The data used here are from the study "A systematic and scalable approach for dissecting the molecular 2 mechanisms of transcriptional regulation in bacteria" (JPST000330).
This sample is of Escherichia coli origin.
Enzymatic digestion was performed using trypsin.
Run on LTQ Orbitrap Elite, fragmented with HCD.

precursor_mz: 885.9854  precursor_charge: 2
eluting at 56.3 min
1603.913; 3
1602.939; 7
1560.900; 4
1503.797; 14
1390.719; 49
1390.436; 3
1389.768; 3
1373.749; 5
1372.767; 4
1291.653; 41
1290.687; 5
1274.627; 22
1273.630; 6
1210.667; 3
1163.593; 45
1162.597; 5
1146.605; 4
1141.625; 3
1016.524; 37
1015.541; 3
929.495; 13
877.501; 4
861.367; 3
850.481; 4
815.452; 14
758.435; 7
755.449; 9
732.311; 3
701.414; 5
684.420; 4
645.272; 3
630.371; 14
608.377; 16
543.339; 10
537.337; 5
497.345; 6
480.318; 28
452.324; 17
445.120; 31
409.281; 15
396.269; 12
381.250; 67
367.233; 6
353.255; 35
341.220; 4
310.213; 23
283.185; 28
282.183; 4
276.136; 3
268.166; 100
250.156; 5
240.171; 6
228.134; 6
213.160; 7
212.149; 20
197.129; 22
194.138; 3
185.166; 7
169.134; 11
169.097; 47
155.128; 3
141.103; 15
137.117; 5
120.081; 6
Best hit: APVIVQFSNGGASFIAGK[+8.0142]
Confidence in the match: confident
Modifications: a heavy SILAC label on K18
Elemental formula: C75[13C]6H127N19[15N]2O23
Intensity explained: 86%
Bond coverage: 16 of 17
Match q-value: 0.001
Organism: Escherichia coli
Peak assignments:
mz,ion
120.081,immonium F
137.117,y1-18
141.103,a2
155.128,y1
169.097,b2
169.134,PV-28 internal
185.166,VI-28 internal
194.138,y2-18
197.129,PV internal
212.149,y2
213.160,VI internal
228.134,VQ internal
240.171,a3
250.156,b3-18
268.166,b3
276.136,QF internal
283.185,y3
310.213,PVI internal
341.220,IVQ internal
353.255,a4
381.250,b4
396.269,y4
409.281,PVIV internal
452.324,a5
480.318,b5
537.337,PVIVQ internal
543.339,y5
608.377,b6
630.371,y6
701.414,y7
755.449,b7
758.435,y8
815.452,y9
929.495,y10
1016.524,y11
1163.593,y12
1274.627,y13-17
1291.653,y13
1390.719,y14
1503.797,y15